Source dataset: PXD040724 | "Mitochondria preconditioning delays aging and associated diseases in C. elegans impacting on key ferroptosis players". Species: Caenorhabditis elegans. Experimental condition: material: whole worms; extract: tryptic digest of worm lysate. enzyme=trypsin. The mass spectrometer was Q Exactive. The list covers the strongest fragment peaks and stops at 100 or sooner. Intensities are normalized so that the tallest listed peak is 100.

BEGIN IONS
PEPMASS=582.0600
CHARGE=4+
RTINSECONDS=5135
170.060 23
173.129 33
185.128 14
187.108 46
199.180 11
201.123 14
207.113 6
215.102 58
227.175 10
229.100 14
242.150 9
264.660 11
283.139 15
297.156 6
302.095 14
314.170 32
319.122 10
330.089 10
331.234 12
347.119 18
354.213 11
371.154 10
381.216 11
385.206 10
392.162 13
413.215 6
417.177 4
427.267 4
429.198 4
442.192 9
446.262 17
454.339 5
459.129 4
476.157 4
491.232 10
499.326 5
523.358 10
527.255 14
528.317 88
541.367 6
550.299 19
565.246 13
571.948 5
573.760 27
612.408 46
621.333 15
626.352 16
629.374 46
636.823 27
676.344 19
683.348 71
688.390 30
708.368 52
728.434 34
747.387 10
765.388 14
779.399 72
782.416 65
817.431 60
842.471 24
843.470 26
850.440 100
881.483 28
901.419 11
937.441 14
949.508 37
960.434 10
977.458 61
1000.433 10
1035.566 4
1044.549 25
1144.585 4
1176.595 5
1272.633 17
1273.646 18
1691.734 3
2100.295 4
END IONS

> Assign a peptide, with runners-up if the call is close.
KVIISAPSADAPMYVVGVNHEK (98%)

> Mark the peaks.
- 413.215: y3+ +HEK
- 207.113: y3++
- 527.255: y4+ +N
- 683.348: y6+ +GV
- 782.416: y7+ +V
- 881.483: y8+ +V
- 1044.549: y9+ +Y
- 1272.633: y11+ +PM
- 636.823: y11++
- 571.948: y16+++
- 454.339: b4+
- 541.367: b5+ +S
- 612.408: b6+ +A
- 523.358: b5-H2O+
- 371.154: int PSAD
- 392.162: int PMY
- 442.192: int PSADA
- 491.232: int PMYV
- 1273.646: y11+ 13C
Probable co-eluting peptide: DVVAASAFVER, charge 2, m/z 582.31; its peaks: b2+ 215.102, b3+ 314.170, b4+ 385.206, y4+ 550.299, y5+ 621.333, y6+ 708.368, y8+ 850.440, y9+ 949.508